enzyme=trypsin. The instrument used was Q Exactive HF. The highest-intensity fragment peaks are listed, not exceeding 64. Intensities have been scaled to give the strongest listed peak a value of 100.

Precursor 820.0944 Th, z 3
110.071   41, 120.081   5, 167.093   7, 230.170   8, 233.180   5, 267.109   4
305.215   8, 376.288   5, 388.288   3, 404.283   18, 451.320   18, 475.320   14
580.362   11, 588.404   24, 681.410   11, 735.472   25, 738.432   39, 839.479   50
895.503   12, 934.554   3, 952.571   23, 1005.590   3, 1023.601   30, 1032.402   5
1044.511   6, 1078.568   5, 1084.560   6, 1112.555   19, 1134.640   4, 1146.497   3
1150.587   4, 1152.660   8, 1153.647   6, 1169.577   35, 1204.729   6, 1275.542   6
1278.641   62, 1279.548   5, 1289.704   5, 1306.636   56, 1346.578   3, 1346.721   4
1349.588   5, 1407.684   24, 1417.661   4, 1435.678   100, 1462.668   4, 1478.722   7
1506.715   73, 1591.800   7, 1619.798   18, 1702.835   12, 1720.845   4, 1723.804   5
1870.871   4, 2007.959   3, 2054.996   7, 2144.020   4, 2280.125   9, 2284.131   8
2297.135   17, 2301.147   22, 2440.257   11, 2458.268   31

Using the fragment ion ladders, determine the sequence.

The precursor sits at m/z 820.0944 with charge 3+, so the neutral mass is 2457.261 Da.

With water plus a proton (19.018) as the starting point, the y ladder from the C-terminus reads:
y1 451.320: +432.302 = K(+304.21)
y2 580.362: +129.042 = E
y3 681.410: +101.048 = T
y4 738.432: +57.022 = G
y5 839.479: +101.047 = T
y6 952.571: +113.092 = L/I
y7 1023.601: +71.030 = A
y9 1289.704: +266.103 = possibly E + H
y10 1346.721: +57.017 = G
y 1723.804: +377.083 = a gap, not read here
y 1870.871: +147.067 = F
y 2054.996: +184.125 = possibly A + L/I
Gap between the last y ion and the whole peptide (MH+): 403.27 = V with the terminal +304.21

b fragments, read from the N-terminus, starting with one proton (1.007):
b1 404.283: +403.276 = V with the terminal +304.21
b2 475.320: +71.037 = A
b3 588.404: +113.084 = L/I
b4 735.472: +147.068 = F
b5 895.503: +160.031 = C(+57.02)
b7 1112.555: +217.052 = possibly C(+57.02) + G
b8 1169.577: +57.022 = G
b9 1306.636: +137.059 = H
b10 1435.678: +129.042 = E
b11 1506.715: +71.037 = A
b12 1619.798: +113.083 = L/I
b13 1720.845: +101.047 = T
b 2007.959: +287.114 = possibly T + W
Step from the final b ion to the whole peptide (MH+ - H2O): 432.30 = K(+304.21)

Partial sequence: [TMTpro]-VALFC[Carbamidomethyl][217.052 Da]GHEALTGTEK[TMTpro]. Each L may be isoleucine.

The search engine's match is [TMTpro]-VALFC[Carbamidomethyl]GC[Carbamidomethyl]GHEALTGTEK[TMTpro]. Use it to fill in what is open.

Gap 217.052 -> GC[Carbamidomethyl] (217.052)
Peptide mass: 2457.264 Da (calculated).

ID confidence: almost certain
Assigned peaks:
ion	m/z
imm(H)	110.071
imm(F)	120.081
internal-HE	267.109
cleaved tag	305.215
a1	376.288
b1	404.283
y1	451.320
b2	475.320
y2	580.362
b3	588.404
y3	681.410
b4	735.472
y4	738.432
y5	839.479
b5	895.503
y6-H2O	934.554
y6	952.571
y7-H2O	1005.590
y7	1023.601
a7	1084.560
b7	1112.555
y8-H2O	1134.640
b8	1169.577
a9	1278.641
y9	1289.704
b9	1306.636
y10	1346.721
a10	1407.684
b10-H2O	1417.661
b10	1435.678
a11	1478.722
b11	1506.715
a12	1591.800
b12	1619.798
b13-H2O	1702.835
b13	1720.845
y13	1723.804
y14	1870.871
b16	2007.959
y16	2054.996
parent	2458.268